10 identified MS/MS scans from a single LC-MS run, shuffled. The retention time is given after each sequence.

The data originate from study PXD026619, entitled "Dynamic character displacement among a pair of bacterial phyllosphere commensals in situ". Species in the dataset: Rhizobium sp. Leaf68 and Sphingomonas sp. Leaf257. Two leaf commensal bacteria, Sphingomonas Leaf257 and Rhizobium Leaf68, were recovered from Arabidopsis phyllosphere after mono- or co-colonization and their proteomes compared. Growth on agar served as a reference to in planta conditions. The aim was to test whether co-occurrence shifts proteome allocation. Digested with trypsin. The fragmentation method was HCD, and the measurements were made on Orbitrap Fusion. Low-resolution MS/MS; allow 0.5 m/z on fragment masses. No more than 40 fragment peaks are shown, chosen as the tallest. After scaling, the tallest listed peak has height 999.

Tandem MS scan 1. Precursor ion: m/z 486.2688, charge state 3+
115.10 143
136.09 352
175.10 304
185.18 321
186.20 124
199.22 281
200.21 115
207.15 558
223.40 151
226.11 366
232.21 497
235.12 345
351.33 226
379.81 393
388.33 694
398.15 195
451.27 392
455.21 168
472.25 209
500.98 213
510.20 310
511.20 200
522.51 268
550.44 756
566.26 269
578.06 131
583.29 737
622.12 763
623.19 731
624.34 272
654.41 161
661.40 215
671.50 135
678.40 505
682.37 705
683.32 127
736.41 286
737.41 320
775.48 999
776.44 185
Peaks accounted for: y1 = 175.10, y3 = 451.27, y3++ = 226.11, y4 = 550.44, y5 = 678.40, y6 = 775.48, y6++ = 388.33, b4 = 398.15, b5 = 455.21, b6 = 583.29, b7 = 682.37, y5-NH3 = 661.40, b6-NH3 = 566.26, Imm-Y = 136.09, b7 13C = 683.32, y6 13C = 776.44
Interpretation: KGPDGQVPQVYLR 0.99
Recorded at 45.2 min

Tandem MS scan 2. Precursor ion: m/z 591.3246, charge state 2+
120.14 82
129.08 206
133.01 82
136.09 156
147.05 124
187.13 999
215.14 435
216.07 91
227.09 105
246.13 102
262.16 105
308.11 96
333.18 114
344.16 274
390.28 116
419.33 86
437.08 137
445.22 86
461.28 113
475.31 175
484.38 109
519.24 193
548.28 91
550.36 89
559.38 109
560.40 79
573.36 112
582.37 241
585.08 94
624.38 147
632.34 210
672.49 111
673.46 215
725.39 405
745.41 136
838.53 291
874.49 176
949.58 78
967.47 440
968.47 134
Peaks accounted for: y1 = 147.05, y2 = 262.16, y3 = 390.28, y4 = 461.28, y5 = 624.38, y6 = 725.39, y7 = 838.53, y8 = 967.47, y8++ = 484.38, b2 = 215.14, b3 = 344.16, y1-H2O = 129.08, y8-H2O = 949.58, a2 = 187.13, parent-H2O++ = 582.37, Imm-Y = 136.09, y8 13C = 968.47
Interpretation: TLEITYAKDK 0.99
Recorded at 33.0 min

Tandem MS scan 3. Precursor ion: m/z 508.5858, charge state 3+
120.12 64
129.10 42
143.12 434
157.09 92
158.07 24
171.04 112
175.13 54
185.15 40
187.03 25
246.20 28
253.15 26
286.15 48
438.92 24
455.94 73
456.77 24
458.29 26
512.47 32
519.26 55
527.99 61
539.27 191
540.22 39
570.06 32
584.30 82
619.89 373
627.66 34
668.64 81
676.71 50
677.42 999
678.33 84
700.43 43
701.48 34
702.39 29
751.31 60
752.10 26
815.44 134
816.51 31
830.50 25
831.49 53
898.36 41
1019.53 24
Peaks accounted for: y1 = 175.13, y4 = 539.27, y6 = 751.31, y7 = 898.36, y8++ = 527.99, y9++ = 584.30, y10++ = 619.89, y11++ = 677.42, b2 = 171.04, b3 = 286.15, y1-H2O = 157.09, a2 = 143.12, y11-H2O++ or y11-NH3++ = 668.64, Imm-F = 120.12, y4 13C = 540.22
Interpretation: AVDAIRFPDGFC(cam)R 0.99
Recorded at 67.9 min

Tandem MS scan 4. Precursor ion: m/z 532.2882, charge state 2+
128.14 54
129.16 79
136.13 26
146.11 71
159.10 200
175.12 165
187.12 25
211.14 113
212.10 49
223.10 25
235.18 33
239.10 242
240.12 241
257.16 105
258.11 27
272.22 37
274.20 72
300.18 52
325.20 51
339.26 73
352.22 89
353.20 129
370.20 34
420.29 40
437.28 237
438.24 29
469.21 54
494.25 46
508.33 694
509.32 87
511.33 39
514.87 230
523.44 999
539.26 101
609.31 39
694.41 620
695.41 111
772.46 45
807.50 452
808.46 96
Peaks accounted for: y1 = 175.12, y2 = 274.20, y3 = 437.28, y4 = 508.33, y5 = 694.41, y6 = 807.50, b2 = 257.16, b3 = 370.20, y3-NH3 = 420.29, b2-H2O = 239.10, b3-H2O = 352.22, b3-NH3 = 353.20, b4-NH3 = 539.26, b5-H2O = 609.31, b6-H2O = 772.46, parent-H2O++ = 523.44, Imm-Y = 136.13, Imm-W = 159.10, y3 13C = 438.24, y4 13C = 509.32, y5 13C = 695.41, y6 13C = 808.46
Interpretation: QQLWAYVR 0.99
Recorded at 63.1 min

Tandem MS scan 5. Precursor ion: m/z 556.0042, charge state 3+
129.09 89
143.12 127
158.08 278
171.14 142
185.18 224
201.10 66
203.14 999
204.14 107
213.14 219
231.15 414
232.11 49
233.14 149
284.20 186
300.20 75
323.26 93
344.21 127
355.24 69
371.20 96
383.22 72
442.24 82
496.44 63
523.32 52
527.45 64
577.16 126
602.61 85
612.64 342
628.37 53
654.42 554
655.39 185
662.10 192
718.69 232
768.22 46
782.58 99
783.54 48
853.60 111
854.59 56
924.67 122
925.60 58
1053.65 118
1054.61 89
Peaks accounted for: y2 = 233.14, y6 = 654.42, y7 = 782.58, y8 = 853.60, y9 = 924.67, y10 = 1053.65, y10++ = 527.45, y11++ = 577.16, y12++ = 612.64, y13++ = 662.10, y14++ = 718.69, b2 = 231.15, b3 = 344.21, b2-H2O = 213.14, b5-H2O = 496.44, a2 = 203.14, y6 13C = 655.39, y7 13C = 783.54, y8 13C = 854.59, y9 13C = 925.60, y10 13C = 1054.61
Interpretation: MVLVAVEAAKPPKVTL 0.99
Recorded at 82.8 min

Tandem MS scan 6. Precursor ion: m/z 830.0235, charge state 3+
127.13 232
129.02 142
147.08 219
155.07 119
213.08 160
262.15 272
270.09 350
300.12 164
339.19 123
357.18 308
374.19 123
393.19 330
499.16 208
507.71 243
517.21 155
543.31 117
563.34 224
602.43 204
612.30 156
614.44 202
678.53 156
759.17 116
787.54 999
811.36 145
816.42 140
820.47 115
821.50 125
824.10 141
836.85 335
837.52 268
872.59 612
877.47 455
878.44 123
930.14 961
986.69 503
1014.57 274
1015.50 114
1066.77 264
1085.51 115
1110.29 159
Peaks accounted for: y1 = 147.08, y2 = 262.15, y3 = 393.19, y5 = 563.34, y8 = 820.47, y9 = 877.47, y10 = 1014.57, y10++ = 507.71, y11 = 1085.51, y11++ = 543.31, y13++ = 614.44, y15++ = 759.17, y16++ = 787.54, y17++ = 836.85, y18++ = 872.59, y19++ = 930.14, y20++ = 986.69, y21++ = 1066.77, y22++ = 1110.29, y24+++ = 811.36, b2 = 155.07, b3 = 270.09, b4 = 357.18, b5 = 517.21, b8 = 816.42, b4-H2O = 339.19, b5-H2O = 499.16, b6-H2O = 612.30, a2 = 127.13, parent-H2O+++ = 824.10, y9 13C = 878.44, y10 13C = 1015.50
Interpretation: GPDSC(cam)IDAVGC(cam)EAAAHGAADAVMDK 0.99
Recorded at 59.8 min

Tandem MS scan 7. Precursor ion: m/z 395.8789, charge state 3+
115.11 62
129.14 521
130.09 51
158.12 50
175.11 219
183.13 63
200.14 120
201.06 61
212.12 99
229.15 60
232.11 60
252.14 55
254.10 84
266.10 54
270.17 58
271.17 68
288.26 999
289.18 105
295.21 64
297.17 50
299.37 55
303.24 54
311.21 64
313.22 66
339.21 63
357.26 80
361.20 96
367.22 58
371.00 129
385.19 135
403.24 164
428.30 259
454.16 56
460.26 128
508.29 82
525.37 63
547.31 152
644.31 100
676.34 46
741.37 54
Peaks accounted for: y1 = 175.11, y2 = 288.26, y3 = 403.24, y4 = 460.26, y5 = 547.31, b2 = 200.14, b3 = 313.22, b4 = 428.30, b5 = 525.37, y1-NH3 = 158.12, y2-H2O = 270.17, y2-NH3 = 271.17, y3-H2O = 385.19, y6-NH3 = 644.31, y7-NH3 = 741.37, b2-NH3 = 183.13, b3-H2O = 295.21, b5-NH3 = 508.29, b5-H2O++ = 254.10, b6-H2O++ = 311.21
Interpretation: AKLDPNSGDLR 0.99
Recorded at 22.8 min

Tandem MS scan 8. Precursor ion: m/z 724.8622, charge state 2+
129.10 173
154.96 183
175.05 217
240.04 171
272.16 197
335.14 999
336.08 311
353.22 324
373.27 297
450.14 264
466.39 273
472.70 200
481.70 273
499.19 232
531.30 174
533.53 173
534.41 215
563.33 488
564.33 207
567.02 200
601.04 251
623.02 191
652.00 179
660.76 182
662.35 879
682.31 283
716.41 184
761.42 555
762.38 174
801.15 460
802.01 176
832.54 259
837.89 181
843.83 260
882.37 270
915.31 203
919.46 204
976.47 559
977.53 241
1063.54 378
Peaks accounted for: y1 = 175.05, y2 = 335.14, y3 = 450.14, y4 = 563.33, y5 = 662.35, y6 = 761.42, y7 = 832.54, y8 = 919.46, y9 = 976.47, y10 = 1063.54, b3 = 272.16, y4 13C = 564.33, y6 13C = 762.38, y9 13C = 977.53
Interpretation: LGTNSGSAVVLDC(cam)R 0.99
Recorded at 42.6 min

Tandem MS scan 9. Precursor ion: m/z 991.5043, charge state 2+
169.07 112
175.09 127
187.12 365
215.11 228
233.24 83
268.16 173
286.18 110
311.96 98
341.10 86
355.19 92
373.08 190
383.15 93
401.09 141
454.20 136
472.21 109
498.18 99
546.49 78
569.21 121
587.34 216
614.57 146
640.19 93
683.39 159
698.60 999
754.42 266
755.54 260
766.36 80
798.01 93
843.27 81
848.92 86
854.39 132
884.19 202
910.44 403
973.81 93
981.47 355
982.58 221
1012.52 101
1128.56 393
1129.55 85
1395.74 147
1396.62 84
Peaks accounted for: y1 = 175.09, y4 = 546.49, y5 = 683.39, y6 = 754.42, y8 = 910.44, y9 = 981.47, y10 = 1128.56, y11++ = 614.57, y13 = 1395.74, y13++ = 698.60, y16++ = 848.92, b2 = 215.11, b3 = 286.18, b4 = 401.09, b5 = 472.21, b6 = 587.34, b9 = 854.39, b12 = 1129.55, b3-H2O = 268.16, b4-H2O = 383.15, b5-H2O = 454.20, b6-H2O = 569.21, a2 = 187.12, y13 13C = 1396.62
Interpretation: TLADADPAVFAGVAHELER 0.99
Recorded at 89.0 min

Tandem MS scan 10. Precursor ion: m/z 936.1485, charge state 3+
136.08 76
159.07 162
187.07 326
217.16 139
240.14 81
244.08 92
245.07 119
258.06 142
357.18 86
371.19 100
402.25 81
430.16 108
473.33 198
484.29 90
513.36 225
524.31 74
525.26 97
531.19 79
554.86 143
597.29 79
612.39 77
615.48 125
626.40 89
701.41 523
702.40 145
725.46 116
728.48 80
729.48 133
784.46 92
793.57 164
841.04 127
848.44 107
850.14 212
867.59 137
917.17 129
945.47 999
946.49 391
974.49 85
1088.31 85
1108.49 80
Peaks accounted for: y4 = 402.25, y7 = 701.41, y8 = 848.44, y9 = 945.47, y9++ = 473.33, y10 = 1108.49, y10++ = 554.86, y15++ = 867.59, y16++ = 917.17, y19++ = 1088.31, b2 = 187.07, b3 = 258.06, b5 = 430.16, b6 = 531.19, b10 = 974.49, b12++ = 615.48, b14++ = 729.48, b15++ = 793.57, b16++ = 850.14, b3-H2O = 240.14, b15-H2O++ = 784.46, b16-H2O++ = 841.04, a2 = 159.07, Imm-Y = 136.08, y7 13C = 702.40, y9 13C = 946.49
Interpretation: DAAGDTTTQIVRVEQLYPFPSDALAK 0.99
Recorded at 96.1 min